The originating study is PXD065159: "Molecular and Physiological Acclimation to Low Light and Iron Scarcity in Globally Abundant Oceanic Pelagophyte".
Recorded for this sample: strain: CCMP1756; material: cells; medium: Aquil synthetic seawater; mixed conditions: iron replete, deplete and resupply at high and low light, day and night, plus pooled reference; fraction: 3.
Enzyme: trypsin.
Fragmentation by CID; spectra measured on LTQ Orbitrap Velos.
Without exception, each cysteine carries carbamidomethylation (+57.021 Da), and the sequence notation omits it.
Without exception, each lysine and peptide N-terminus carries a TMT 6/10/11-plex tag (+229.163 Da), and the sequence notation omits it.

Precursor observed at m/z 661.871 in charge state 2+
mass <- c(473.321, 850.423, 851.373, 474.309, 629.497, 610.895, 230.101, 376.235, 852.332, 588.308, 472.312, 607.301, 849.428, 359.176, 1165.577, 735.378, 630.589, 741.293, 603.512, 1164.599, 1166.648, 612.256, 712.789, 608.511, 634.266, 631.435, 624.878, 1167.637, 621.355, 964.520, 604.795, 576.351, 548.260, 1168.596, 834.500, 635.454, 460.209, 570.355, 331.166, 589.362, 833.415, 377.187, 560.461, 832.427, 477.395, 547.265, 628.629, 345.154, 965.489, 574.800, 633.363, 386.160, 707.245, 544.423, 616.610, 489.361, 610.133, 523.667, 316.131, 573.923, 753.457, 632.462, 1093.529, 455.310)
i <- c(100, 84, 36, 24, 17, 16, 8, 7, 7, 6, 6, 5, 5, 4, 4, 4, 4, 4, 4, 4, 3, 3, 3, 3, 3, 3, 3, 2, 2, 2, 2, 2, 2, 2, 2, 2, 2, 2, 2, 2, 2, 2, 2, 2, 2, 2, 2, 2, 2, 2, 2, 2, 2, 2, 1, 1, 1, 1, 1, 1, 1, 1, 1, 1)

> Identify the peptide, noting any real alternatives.
ETQFDPK
Conf.: very high
Lower-ranked matches: none in contention

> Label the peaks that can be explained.
  455.310 y2-H2O
  473.321 y2
  588.308 b3
  735.378 b4
  964.520 y6

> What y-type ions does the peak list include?
y2 and y6.